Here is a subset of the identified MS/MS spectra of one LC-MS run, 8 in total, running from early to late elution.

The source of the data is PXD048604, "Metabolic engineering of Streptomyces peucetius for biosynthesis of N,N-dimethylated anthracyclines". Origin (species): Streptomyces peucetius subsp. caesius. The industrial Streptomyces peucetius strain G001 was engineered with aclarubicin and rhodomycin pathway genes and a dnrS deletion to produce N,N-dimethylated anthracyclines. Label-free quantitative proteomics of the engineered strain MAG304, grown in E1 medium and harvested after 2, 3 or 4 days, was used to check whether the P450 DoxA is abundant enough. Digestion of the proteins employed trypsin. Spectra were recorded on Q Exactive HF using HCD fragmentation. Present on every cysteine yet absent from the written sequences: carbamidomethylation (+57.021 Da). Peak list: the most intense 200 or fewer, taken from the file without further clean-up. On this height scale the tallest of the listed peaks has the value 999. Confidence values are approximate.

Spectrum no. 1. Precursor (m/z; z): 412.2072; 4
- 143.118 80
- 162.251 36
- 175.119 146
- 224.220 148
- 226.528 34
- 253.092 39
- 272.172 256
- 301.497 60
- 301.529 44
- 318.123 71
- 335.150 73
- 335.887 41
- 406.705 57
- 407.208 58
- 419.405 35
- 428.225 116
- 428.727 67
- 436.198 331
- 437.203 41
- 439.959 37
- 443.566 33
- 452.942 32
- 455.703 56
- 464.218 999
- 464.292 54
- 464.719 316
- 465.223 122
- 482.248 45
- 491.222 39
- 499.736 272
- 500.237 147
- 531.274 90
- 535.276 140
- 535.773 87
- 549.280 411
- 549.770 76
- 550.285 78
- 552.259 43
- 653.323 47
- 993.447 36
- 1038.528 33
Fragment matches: 175.119 is y1 +R | 335.150 is y2 +C | 436.198 is y3 +T | 549.280 is y4 +L | 406.705 is b7^2+ | 464.218 is b8^2+ +D | 499.736 is b9^2+ +A | 318.123 is y2-NH3 | 531.274 is y4-H2O | 482.248 is b4-NH3 | 455.703 is b8-NH3^2+ | 491.222 is b9-NH3^2+ | 407.208 is b7^2+ isotope | 437.203 is y3 isotope | 464.719 is b8^2+ isotope | 465.223 is b8^2+ 2nd isotope | 500.237 is b9^2+ isotope | 550.285 is y4 isotope
Suggested sequence: REGRPSEDAVLTCR
P(correct): 0.99
Monoisotopic mass: 1644.8002 Da
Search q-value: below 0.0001

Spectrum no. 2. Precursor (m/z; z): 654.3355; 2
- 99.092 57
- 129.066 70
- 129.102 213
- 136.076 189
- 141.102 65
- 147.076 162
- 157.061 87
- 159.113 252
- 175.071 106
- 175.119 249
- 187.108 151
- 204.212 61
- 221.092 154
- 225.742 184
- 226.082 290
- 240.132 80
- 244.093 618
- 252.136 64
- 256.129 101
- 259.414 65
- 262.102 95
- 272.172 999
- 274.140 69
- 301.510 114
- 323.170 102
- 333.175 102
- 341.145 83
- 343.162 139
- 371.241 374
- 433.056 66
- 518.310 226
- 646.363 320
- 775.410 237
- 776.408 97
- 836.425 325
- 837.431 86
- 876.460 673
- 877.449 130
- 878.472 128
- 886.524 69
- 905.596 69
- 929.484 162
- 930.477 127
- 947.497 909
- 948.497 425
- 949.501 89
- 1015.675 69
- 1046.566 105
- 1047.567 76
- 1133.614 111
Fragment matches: 175.119 is y1 +R | 371.241 is y3 +PV | 518.310 is y4 +F | 646.363 is y5 +Q | 775.410 is y6 +E | 876.460 is y7 +T | 947.497 is y8 +A | 1046.566 is y9 +V | 175.071 is b2 +SS | 262.102 is b3 +S | 929.484 is y8-H2O | 157.061 is b2-H2O | 244.093 is b3-H2O | 343.162 is b4-H2O | 147.076 is a2 | 159.113 is SV-CO internal | 187.108 is SV internal | 256.129 is SSV-H2O internal | 274.140 is SSV internal | 776.408 is y6 isotope | 948.497 is y8 isotope | 949.501 is y8 2nd isotope | 1047.567 is y9 isotope
Suggested sequence: SSSVATEQFPVR
P(correct): 0.99
Monoisotopic mass: 1306.6517 Da
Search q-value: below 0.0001

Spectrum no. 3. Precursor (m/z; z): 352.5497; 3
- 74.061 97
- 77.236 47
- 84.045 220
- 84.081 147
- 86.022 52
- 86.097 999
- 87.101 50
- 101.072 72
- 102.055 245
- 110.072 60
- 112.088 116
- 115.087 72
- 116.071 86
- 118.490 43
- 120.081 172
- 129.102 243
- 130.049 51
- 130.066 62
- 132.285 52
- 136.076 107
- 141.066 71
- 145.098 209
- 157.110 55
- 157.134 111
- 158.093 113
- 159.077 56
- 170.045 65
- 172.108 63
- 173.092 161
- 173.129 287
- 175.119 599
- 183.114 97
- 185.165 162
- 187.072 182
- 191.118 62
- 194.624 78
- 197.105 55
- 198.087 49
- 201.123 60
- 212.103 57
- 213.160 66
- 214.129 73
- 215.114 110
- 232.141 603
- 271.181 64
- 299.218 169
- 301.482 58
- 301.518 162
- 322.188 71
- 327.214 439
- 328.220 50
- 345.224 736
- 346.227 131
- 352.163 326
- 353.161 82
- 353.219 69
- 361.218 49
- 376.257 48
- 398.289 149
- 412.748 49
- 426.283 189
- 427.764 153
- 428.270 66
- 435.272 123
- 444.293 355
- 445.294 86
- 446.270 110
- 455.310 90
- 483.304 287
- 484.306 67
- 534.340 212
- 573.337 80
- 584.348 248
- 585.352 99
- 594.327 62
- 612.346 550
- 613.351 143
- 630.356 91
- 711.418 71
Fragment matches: 175.119 is y1 +R | 232.141 is y2 +G | 345.224 is y3 +I | 444.293 is y4 +V | 573.337 is y5 +E | 630.356 is y6 +G | 214.129 is b2 +RG | 327.214 is b3 +L | 426.283 is b4 +V | 483.304 is b5 +G | 612.346 is b6 +E | 711.418 is b7 +V | 157.110 is y1-H2O | 158.093 is y1-NH3 | 215.114 is y2-NH3 | 197.105 is b2-NH3 | 299.218 is a3 | 398.289 is a4 | 455.310 is a5 | 584.348 is a6 | 159.077 is GE-CO internal | 185.165 is LV-CO internal | 187.072 is GE internal | 213.160 is LV internal | 84.045 is imm E-H2O | 86.097 is imm L/I | 102.055 is imm E | 112.088 is imm R-NH3 | 87.101 is imm L/I isotope | 328.220 is b3 isotope | 346.227 is y3 isotope | 445.294 is y4 isotope | 484.306 is b5 isotope | 585.352 is a6 isotope | 613.351 is b6 isotope
Suggested sequence: RGLVGEVIGR
P(correct): 0.99
Monoisotopic mass: 1054.6247 Da
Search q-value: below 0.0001

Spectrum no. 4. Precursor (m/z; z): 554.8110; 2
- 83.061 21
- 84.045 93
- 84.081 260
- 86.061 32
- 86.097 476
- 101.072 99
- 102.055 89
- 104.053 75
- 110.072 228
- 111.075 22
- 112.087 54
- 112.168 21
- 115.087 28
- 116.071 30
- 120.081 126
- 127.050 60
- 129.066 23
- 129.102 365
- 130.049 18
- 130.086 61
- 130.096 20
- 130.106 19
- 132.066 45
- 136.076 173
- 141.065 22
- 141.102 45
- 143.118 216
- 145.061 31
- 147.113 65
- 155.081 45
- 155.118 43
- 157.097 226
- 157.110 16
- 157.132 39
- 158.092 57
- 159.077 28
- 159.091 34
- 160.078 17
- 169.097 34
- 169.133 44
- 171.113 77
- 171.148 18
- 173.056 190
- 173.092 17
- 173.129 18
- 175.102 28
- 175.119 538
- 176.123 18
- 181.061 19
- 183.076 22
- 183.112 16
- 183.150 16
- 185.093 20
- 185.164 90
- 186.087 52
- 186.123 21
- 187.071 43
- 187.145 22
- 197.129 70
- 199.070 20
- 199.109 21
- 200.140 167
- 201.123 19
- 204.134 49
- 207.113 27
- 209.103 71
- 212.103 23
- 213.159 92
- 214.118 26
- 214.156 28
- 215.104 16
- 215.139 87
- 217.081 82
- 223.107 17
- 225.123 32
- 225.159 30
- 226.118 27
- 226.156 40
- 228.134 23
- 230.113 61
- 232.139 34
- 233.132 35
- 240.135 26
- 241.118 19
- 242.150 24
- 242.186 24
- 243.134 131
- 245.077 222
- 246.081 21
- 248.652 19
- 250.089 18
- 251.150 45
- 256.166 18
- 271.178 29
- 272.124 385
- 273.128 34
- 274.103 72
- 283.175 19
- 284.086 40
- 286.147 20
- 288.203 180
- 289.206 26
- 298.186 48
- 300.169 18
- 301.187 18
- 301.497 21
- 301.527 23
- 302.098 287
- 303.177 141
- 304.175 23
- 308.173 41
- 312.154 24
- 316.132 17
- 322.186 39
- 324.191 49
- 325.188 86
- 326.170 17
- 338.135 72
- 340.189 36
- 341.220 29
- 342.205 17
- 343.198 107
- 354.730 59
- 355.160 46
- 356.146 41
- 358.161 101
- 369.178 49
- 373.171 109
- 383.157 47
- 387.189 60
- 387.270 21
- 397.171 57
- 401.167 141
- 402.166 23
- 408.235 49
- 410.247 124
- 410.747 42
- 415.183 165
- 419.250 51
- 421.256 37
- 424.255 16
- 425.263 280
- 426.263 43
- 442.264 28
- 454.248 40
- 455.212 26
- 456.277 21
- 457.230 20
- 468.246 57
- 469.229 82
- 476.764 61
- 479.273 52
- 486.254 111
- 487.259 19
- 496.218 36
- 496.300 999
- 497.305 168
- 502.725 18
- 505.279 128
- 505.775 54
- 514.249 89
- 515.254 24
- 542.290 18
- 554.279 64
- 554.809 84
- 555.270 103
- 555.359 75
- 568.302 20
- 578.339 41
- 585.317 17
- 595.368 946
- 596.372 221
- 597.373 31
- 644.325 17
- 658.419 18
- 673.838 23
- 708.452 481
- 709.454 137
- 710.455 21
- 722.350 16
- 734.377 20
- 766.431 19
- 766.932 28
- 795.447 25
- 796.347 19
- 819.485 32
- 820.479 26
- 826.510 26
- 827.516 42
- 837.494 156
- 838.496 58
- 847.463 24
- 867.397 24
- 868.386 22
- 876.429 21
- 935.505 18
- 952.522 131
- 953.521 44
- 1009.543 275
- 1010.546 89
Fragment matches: 175.119 is y1 +R | 288.203 is y2 +L | 425.263 is y3 +H | 496.300 is y4 +A | 595.368 is y5 +V | 298.186 is y5^2+ | 708.452 is y6 +L | 354.730 is y6^2+ | 837.494 is y7 +E | 419.250 is y7^2+ | 952.522 is y8 +D | 476.764 is y8^2+ | 1009.543 is y9 +G | 505.279 is y9^2+ | 157.097 is b2 +VG | 272.124 is b3 +D | 401.167 is b4 +E | 514.249 is b5 +L | 157.110 is y1-H2O | 158.092 is y1-NH3 | 271.178 is y2-NH3 | 408.235 is y3-NH3 | 479.273 is y4-NH3 | 578.339 is y5-NH3 | 819.485 is y7-H2O | 410.247 is y7-H2O^2+ | 468.246 is y8-NH3^2+ | 383.157 is b4-H2O | 129.102 is a2 | 373.171 is a4 | 486.254 is a5 | 554.809 is prec^2+ | 143.118 is VA-CO internal | 145.061 is GD-CO internal | 171.113 is VA internal | 173.056 is GD internal | 185.164 is LV-CO internal | 209.103 is AH internal | 213.159 is LV internal | 215.139 is EL-CO internal | 217.081 is DE-CO internal | 225.123 is EL-H2O internal | 243.134 is EL internal | 245.077 is DE internal | 251.150 is HL internal | 284.086 is GDE-H2O internal | 302.098 is GDE internal | 308.173 is VAH internal | 322.186 is AHL internal | 324.191 is ELV-H2O internal | 342.205 is ELV internal | 358.161 is DEL internal | 415.183 is GDEL internal | 421.256 is LVAH internal | 457.230 is DELV internal | 84.045 is imm E-H2O | 86.097 is imm L/I | 102.055 is imm E | 110.072 is imm H | 112.087 is imm R-NH3 | 111.075 is imm H isotope | 176.123 is y1 isotope | 246.081 is DE internal isotope | 273.128 is b3 isotope | 289.206 is y2 isotope | 410.747 is y7-H2O^2+ isotope | 426.263 is y3 isotope | 487.259 is a5 isotope | 497.305 is y4 isotope | 505.775 is y9^2+ isotope | 515.254 is b5 isotope | 596.372 is y5 isotope | 597.373 is y5 2nd isotope | 709.454 is y6 isotope | 710.455 is y6 2nd isotope | 838.496 is y7 isotope | 953.521 is y8 isotope | 1010.546 is y9 isotope
Suggested sequence: VGDELVAHLR
P(correct): 0.99
Monoisotopic mass: 1107.6037 Da
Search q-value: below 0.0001

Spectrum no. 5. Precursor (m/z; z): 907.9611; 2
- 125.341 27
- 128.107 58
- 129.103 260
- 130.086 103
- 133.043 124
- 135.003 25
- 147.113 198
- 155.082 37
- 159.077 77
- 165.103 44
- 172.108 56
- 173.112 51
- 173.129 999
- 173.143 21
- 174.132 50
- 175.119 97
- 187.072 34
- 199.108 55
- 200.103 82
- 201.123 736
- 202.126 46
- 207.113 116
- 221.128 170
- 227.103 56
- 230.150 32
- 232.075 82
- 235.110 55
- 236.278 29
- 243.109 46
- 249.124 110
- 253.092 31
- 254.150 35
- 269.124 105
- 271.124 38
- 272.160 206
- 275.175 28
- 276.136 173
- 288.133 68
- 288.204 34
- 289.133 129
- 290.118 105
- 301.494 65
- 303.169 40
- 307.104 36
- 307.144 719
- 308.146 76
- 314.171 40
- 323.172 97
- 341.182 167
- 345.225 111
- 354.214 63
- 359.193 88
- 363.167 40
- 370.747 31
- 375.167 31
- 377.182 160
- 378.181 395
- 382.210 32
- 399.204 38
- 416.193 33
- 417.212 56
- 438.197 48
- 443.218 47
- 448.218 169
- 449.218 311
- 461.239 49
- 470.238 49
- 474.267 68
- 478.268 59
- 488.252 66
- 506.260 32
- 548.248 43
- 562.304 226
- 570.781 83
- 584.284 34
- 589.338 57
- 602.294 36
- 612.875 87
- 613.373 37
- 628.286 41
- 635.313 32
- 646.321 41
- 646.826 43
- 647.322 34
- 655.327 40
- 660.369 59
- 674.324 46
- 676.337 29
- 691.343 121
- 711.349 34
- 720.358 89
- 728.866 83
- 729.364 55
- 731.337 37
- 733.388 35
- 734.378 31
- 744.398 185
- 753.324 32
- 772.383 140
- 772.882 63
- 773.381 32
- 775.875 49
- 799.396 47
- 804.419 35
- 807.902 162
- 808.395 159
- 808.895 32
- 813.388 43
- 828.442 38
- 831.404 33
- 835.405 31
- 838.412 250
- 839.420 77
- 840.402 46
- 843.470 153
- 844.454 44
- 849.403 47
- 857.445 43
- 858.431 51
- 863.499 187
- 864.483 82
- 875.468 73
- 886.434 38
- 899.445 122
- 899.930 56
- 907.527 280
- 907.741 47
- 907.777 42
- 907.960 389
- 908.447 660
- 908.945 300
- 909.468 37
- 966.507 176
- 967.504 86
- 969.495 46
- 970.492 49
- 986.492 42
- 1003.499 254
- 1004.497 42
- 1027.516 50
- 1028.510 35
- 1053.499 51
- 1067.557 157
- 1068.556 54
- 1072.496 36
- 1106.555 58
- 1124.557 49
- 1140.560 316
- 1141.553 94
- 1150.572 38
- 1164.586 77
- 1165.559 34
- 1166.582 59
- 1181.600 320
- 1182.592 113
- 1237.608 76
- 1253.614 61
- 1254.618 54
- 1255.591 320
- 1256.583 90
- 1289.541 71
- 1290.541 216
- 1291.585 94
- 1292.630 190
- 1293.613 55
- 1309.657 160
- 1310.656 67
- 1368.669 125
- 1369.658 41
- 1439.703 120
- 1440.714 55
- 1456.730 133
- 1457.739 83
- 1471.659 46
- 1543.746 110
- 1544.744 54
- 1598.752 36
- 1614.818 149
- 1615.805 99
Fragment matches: 147.113 is y1 +K | 307.144 is y2 +C | 378.181 is y3 +A | 449.218 is y4 +A | 562.304 is y5 +L | 691.343 is y6 +E | 838.412 is y7 +F | 966.507 is y8 +K | 1067.557 is y9 +T | 1181.600 is y10 +N | 1309.657 is y11 +Q | 655.327 is y11^2+ | 1456.730 is y12 +F | 728.866 is y12^2+ | 1543.746 is y13 +S | 772.383 is y13^2+ | 807.902 is y14^2+ +A | 857.445 is y15^2+ +V | 201.123 is b2 +TV | 272.160 is b3 +A | 359.193 is b4 +S | 506.260 is b5 +F | 849.403 is b8 +QNT | 1253.614 is b11 +KFE | 129.103 is y1-H2O | 130.086 is y1-NH3 | 289.133 is y2-H2O | 290.118 is y2-NH3 | 674.324 is y6-NH3 | 1292.630 is y11-NH3 | 646.321 is y11-H2O^2+ | 646.826 is y11-NH3^2+ | 1439.703 is y12-NH3 | 720.358 is y12-NH3^2+ | 799.396 is y14-NH3^2+ | 254.150 is b3-H2O | 341.182 is b4-H2O | 488.252 is b5-H2O | 731.337 is b7-NH3 | 831.404 is b8-H2O | 1106.555 is b10-H2O | 173.129 is a2 | 478.268 is a5 | 899.445 is prec-NH3^2+ | 907.960 is prec^2+ | 159.077 is AS internal | 207.113 is SF-CO internal | 230.150 is TK internal | 232.075 is AC internal | 235.110 is SF internal | 243.109 is QN internal | 276.136 is FQ internal | 314.171 is ELA internal | 363.167 is SFQ internal | 461.239 is FELA internal | 133.043 is imm C(cam) | 174.132 is a2 isotope | 202.126 is b2 isotope | 308.146 is y2 isotope | 729.364 is y12^2+ isotope | 772.882 is y13^2+ isotope | 773.381 is y13^2+ 2nd isotope | 839.420 is y7 isotope | 967.504 is y8 isotope | 1068.556 is y9 isotope | 1254.618 is b11 isotope | 1310.656 is y11 isotope | 1440.714 is y12-NH3 isotope | 1457.739 is y12 isotope | 1544.744 is y13 isotope
Suggested sequence: TVASFQNTKFELAACK
P(correct): 0.99
Monoisotopic mass: 1813.9033 Da
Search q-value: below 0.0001
Likely interfering peptide: TFQAIDHCVGNVELGR/2 at m/z 908.45, with 175.119 is y1 | 249.124 is b2 | 345.225 is y3 | 377.182 is b3 | 448.218 is b4 | 474.267 is y4 | 744.398 is y7 | 813.388 is b7 | 843.470 is y8 | 1003.499 is y9 | 1140.560 is y10 | 1255.591 is y11 | 1368.669 is y12 | 1471.659 is b13

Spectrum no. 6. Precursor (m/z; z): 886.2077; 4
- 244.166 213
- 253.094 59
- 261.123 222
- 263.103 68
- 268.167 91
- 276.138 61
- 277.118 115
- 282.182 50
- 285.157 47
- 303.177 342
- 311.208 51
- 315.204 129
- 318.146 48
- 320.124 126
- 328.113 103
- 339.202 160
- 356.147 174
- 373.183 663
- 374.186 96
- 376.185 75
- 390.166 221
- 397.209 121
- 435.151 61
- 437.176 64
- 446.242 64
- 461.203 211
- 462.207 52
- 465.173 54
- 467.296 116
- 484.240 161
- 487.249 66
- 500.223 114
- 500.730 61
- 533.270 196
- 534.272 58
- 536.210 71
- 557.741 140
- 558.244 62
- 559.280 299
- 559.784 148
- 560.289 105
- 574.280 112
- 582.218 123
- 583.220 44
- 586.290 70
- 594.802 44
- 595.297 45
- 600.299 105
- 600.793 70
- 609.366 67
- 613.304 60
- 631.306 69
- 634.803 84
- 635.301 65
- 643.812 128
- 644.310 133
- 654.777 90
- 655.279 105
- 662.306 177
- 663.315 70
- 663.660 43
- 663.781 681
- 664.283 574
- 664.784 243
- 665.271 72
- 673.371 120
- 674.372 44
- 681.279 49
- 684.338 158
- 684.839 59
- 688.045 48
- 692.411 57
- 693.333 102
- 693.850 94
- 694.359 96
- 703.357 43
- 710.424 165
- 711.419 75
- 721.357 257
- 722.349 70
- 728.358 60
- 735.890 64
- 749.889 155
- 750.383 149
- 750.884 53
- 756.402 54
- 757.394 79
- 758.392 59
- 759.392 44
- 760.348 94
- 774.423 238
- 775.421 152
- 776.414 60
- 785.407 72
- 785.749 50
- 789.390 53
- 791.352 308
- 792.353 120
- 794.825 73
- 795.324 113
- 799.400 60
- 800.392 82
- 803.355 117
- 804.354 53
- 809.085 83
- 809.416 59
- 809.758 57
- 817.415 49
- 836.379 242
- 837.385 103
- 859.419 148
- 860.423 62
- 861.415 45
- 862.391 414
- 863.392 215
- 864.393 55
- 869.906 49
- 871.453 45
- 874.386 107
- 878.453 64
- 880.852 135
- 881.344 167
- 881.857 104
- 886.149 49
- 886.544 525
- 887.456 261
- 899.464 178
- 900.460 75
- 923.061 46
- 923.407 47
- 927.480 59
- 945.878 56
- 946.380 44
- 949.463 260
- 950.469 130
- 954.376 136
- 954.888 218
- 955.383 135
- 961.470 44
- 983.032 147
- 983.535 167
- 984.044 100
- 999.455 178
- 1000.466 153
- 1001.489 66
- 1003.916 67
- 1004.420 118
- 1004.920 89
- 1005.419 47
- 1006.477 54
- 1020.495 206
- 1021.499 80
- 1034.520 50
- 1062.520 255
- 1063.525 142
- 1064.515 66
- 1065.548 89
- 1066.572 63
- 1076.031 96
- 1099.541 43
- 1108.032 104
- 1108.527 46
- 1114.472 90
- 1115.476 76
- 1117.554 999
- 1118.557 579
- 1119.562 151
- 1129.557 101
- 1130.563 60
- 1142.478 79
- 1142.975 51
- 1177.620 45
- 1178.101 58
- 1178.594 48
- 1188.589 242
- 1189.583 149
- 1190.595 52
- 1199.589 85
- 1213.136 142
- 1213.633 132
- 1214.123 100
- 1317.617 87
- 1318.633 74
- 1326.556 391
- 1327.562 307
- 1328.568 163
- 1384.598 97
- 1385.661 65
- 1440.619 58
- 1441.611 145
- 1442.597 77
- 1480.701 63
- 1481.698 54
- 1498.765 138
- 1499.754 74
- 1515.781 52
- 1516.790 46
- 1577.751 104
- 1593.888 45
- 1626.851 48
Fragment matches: 244.166 is y2 +PK | 315.204 is y3 +A | 487.249 is y5 +GD | 574.280 is y6 +S | 721.357 is y7 +F | 836.379 is y8 +D | 949.463 is y9 +L | 1020.495 is y10 +A | 1117.554 is y11 +P | 559.280 is y11^2+ | 1188.589 is y12 +A | 594.802 is y12^2+ | 1317.617 is y13 +E | 1480.701 is y14 +Y | 1577.751 is y15 +P | 789.390 is y15^2+ | 373.183 is b3 +RTD | 800.392 is b8 | 899.464 is b9 +V | 1062.520 is b10 +Y | 1199.589 is b11 +H | 600.299 is b11^2+ | 643.812 is b12^2+ +S | 1385.661 is b13 +V | 693.333 is b13^2+ | 1498.765 is b14 +I | 749.889 is b14^2+ | 1626.851 is b15 +K | 983.032 is b19^2+ | 688.045 is b20^3+ +P | 1177.620 is b22^2+ +YE | 785.407 is b22^3+ | 1213.136 is b23^2+ +A | 809.085 is b23^3+ | 1099.541 is y11-H2O | 586.290 is y12-NH3^2+ | 634.803 is b12-H2O^2+ | 684.338 is b13-H2O^2+ | 268.167 is PLG internal | 282.182 is PAL internal | 339.202 is PLGA internal | 376.185 is LDF internal | 390.166 is PYE internal | 397.209 is PALD internal | 461.203 is APYE internal | 631.306 is PALDFS internal | 374.186 is b3 isotope | 462.207 is APYE internal isotope | 559.784 is y11^2+ isotope | 635.301 is b12-H2O^2+ isotope | 644.310 is b12^2+ isotope | 684.839 is b13-H2O^2+ isotope | 809.416 is b23^3+ isotope | 837.385 is y8 isotope | 900.460 is b9 isotope | 950.469 is y9 isotope | 983.535 is b19^2+ isotope | 984.044 is b19^2+ 2nd isotope | 1021.499 is y10 isotope | 1063.525 is b10 isotope | 1118.557 is y11 isotope | 1119.562 is y11 2nd isotope | 1189.583 is y12 isotope | 1190.595 is y12 2nd isotope | 1213.633 is b23^2+ isotope | 1481.698 is y14 isotope
Suggested sequence: RTDPATGTVYHSVIKPLGAPYEAPALDFSGDAPK
P(correct): 0.99
Monoisotopic mass: 3540.7889 Da
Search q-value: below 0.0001
Likely interfering peptide: KM[Oxidation]GINLTPEEKFEVFGDFDPDDHAEETEQR/4 at m/z 885.66, with 276.138 is b2 | 303.177 is y2 | 446.242 is b4 | 533.270 is y4 | 560.289 is b5 | 662.306 is y5 | 673.371 is b6 | 774.423 is b7 | 791.352 is y6 | 862.391 is y7 | 999.455 is y8 | 1114.472 is y9 | 1129.557 is b10 | 1326.556 is y11

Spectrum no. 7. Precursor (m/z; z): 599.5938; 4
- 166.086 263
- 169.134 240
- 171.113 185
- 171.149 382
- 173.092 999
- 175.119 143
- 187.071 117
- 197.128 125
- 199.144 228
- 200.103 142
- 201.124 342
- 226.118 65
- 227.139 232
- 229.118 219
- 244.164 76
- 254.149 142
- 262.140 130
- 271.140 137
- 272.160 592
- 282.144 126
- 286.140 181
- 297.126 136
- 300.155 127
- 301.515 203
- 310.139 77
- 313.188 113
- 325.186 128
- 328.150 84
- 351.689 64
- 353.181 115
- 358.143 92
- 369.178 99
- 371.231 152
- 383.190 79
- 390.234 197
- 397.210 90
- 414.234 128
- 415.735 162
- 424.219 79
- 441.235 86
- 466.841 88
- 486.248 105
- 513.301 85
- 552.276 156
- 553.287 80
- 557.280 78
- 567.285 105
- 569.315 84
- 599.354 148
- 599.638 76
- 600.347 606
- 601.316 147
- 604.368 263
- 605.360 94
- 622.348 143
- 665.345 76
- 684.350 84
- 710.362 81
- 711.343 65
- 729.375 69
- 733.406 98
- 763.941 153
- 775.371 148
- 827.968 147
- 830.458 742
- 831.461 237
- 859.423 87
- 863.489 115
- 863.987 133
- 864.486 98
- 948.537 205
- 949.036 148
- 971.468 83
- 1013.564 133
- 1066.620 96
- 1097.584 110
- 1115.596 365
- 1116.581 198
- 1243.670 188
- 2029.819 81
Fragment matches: 262.140 is y2 +DK | 390.234 is y3 +K | 604.368 is y5 +TL | 733.406 is y6 +E | 830.458 is y7 +P | 415.735 is y7^2+ | 1115.596 is y10 +GEV | 1243.670 is y11 +K | 622.348 is y11^2+ | 763.941 is y14^2+ +AIV | 827.968 is y15^2+ +Q | 863.489 is y16^2+ +A | 948.537 is y18^2+ +GL | 173.092 is b2 +TA | 272.160 is b3 +V | 371.231 is b4 +V | 1097.584 is y10-H2O | 254.149 is b3-H2O | 244.164 is a3 | 169.134 is VP-CO internal | 171.113 is AV internal | 171.149 is VV-CO internal | 187.071 is EG internal | 197.128 is VP internal | 199.144 is VV internal | 200.103 is AQ internal | 201.124 is VE-CO internal | 229.118 is VE internal | 271.140 is AQA internal | 282.144 is EGL-H2O internal | 286.140 is VEG internal | 300.155 is EGL internal | 310.139 is PET-H2O internal | 313.188 is LAQ internal | 328.150 is PET internal | 383.190 is GEVP internal | 414.234 is VKGE internal | 441.235 is PETL internal | 831.461 is y7 isotope | 863.987 is y16^2+ isotope | 864.486 is y16^2+ 2nd isotope | 949.036 is y18^2+ isotope
Suggested sequence: TAVVEGLAQAIVKGEVPETLKDK
P(correct): 0.99
Monoisotopic mass: 2394.3370 Da
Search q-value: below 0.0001

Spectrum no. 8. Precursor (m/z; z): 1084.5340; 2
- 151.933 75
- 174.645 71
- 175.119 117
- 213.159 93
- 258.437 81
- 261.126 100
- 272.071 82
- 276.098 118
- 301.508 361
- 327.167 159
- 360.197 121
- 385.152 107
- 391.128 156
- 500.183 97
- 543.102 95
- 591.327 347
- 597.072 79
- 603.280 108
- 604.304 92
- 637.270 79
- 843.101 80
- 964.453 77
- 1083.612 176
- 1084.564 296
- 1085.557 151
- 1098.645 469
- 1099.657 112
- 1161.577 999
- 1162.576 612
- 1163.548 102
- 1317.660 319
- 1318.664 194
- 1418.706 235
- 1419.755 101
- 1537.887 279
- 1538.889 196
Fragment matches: 175.119 is y1 +R | 591.327 is y5 | 1161.577 is y10 | 1317.660 is y12 +GV | 1418.706 is y13 +T | 213.159 is b2 +VI | 360.197 is b3 +M[Oxidation] | 603.280 is b5 +QD | 261.126 is IM[Oxidation] internal | 276.098 is M[Oxidation]Q internal | 391.128 is M[Oxidation]QD internal | 1162.576 is y10 isotope | 1318.664 is y12 isotope
Suggested sequence: VIM[Oxidation]QDFTGVPCVVDLATMR
P(correct): 0.90
Monoisotopic mass: 2167.0476 Da
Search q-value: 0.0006